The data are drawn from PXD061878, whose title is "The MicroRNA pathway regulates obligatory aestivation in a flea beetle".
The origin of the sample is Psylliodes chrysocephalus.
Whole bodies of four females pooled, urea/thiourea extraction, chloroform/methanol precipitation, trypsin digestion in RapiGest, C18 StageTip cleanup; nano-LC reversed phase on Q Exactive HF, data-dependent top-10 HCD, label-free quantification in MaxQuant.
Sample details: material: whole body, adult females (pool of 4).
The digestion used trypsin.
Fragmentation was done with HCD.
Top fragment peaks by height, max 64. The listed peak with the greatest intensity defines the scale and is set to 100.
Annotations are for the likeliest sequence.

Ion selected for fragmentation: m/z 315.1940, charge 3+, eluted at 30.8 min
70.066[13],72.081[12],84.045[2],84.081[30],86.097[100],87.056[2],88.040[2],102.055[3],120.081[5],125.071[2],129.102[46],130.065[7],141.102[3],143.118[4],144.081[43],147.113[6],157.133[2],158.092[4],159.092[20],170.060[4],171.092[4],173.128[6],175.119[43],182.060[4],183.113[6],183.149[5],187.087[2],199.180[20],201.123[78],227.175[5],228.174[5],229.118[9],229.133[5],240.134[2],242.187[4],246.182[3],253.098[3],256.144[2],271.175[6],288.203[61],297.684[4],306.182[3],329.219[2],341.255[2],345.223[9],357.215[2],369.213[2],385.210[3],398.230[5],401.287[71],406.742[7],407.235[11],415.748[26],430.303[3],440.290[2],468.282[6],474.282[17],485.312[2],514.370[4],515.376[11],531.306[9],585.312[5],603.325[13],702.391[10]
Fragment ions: 72.08 is imm V | 84.05 is imm E-H2O | 84.08 is imm K-NH3 | 86.10 is imm L/I | 102.06 is imm E | 158.09 is y1-NH3 | 159.09 is imm W | 175.12 is y1 | 201.12 is int VE-CO | 229.12 is int VE | 229.13 is y3-NH3²⁺ | 242.19 is b2 | 271.18 is y2-NH3 | 288.20 is y2 | 341.26 is b3 | 357.22 is int KVE | 406.74 is y6-H2O²⁺ | 407.24 is y6-NH3²⁺ | 415.75 is y6²⁺ | 474.28 is y3 | 585.31 is y4-H2O | 603.33 is y4 | 702.39 is y5
Top hit: LKVEWLR
Match confidence: good
PTMs: none | Precursor error: -5.2 ppm | Bonds covered: 6 of 6 | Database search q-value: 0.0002 | Protein: Titin (PSYICH_LOCUS13344, A0A9P0D1M7) | Protein's organism: Psylliodes chrysocephalus | Residues the ladder does not order: none